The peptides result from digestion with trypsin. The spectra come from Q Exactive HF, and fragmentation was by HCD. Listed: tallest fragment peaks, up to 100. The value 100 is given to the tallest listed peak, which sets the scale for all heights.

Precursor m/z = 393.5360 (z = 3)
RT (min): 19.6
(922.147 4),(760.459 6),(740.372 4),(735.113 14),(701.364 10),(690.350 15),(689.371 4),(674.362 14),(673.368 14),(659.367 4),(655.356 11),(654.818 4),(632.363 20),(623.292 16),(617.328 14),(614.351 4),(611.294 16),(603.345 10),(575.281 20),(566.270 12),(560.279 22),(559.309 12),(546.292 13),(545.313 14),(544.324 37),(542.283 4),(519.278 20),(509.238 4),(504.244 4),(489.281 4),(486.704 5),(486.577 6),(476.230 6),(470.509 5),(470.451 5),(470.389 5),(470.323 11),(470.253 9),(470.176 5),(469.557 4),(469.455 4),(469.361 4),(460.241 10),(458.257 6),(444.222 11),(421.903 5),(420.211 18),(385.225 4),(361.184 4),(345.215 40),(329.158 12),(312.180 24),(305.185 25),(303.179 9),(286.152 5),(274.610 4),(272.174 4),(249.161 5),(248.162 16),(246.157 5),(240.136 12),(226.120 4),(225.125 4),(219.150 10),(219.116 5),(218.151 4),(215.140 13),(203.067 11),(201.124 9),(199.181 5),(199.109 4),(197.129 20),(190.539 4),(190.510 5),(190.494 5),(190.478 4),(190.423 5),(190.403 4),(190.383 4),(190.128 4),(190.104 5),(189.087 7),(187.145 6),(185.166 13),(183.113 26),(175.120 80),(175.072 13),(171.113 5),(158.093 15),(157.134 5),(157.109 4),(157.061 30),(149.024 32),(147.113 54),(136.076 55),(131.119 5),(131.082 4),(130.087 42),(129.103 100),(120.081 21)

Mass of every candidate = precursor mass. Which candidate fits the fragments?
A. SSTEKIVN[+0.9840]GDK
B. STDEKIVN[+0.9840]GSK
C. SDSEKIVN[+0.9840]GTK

It is C, SDSEKIVN[+0.9840]GTK. Compare the matched b and y ions: 3 for A, 3 for B and 8 for C.

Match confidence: very strong
Peaks accounted for:
129.103  y1-H2O
130.087  y1-NH3
147.113  y1
175.072  a2
203.067  b2
248.162  y2
305.185  y3
420.211  y4
519.278  y5
614.351  y6-H2O
632.363  y6
760.459  y7